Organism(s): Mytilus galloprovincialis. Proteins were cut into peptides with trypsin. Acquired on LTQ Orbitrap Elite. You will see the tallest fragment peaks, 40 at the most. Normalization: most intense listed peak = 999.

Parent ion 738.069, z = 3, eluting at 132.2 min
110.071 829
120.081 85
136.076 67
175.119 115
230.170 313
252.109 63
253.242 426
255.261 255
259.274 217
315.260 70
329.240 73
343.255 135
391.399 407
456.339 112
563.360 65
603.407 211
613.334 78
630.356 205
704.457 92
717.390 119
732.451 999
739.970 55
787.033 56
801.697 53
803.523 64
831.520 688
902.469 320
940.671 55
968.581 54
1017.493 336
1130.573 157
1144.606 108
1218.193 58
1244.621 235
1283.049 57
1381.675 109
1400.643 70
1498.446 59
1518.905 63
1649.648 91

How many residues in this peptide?
A total of 18 residues.

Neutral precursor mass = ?
2211.185 Da, from (m/z − 1.00728) × 3.

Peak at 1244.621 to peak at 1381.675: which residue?
Gap 137.054: histidine (H), residue mass 137.059.

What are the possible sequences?
(tmt)-IIFEVHNIDNASPATVSR
Reliability: firm, 99%
Runners-up: none in contention

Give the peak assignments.
H immonium (110.071), F immonium (120.081), y1 (175.119), whole tag (230.170), HN internal (252.109), a1 (315.260), b1 (343.255), b2 (456.339), b3 (603.407), y6-NH3 (613.334), y6 (630.356), a4 (704.457), y7 (717.390), b4 (732.451), a5 (803.523), b5 (831.520), y9 (902.469), b6 (968.581), y10 (1017.493), y11 (1130.573), y12 (1244.621), y13 (1381.675)

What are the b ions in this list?
b1, b2, b3, b4, b5 and b6.